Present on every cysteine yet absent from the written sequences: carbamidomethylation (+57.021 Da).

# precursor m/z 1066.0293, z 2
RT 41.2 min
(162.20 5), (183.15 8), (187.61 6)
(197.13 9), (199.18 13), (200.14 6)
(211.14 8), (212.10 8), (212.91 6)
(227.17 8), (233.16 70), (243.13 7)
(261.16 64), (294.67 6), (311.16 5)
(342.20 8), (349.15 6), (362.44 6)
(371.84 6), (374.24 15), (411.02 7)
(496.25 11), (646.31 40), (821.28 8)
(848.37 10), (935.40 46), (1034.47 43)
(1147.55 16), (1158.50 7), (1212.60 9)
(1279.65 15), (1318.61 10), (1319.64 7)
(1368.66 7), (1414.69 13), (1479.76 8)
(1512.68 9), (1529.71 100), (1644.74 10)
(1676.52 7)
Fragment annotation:
646.31 → y_6
848.37 → y_8
935.40 → y_9
1034.47 → y_10
1147.55 → y_11
1318.61 → y_13
1529.71 → y_15
1644.74 → y_16
261.16 → b_2
374.24 → b_3
1512.68 → y_15-NH3
233.16 → a_2
199.18 → int(IL-CO)
212.10 → int(PN)
227.17 → int(IL)
342.20 → int(LLD)
496.25 → int(PNGNI)
Suggested sequence: FILLDPNGNIVSSDATRPSD - almost certain, 99%
Error: -7.2 ppm | Share of listed intensity explained: 74% | Neutral mass: 2130.044 Da | Termini: one end was not made by the enzyme

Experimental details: The sample was sourced from Flavobacterium johnsoniae UW101. Recorded for this sample: strain: UW101; material: soluble fraction; extract: SDS-PAGE gel bands, trypsin digest. Digested with trypsin. What were the spectra measured on? Orbitrap Fusion Lumos.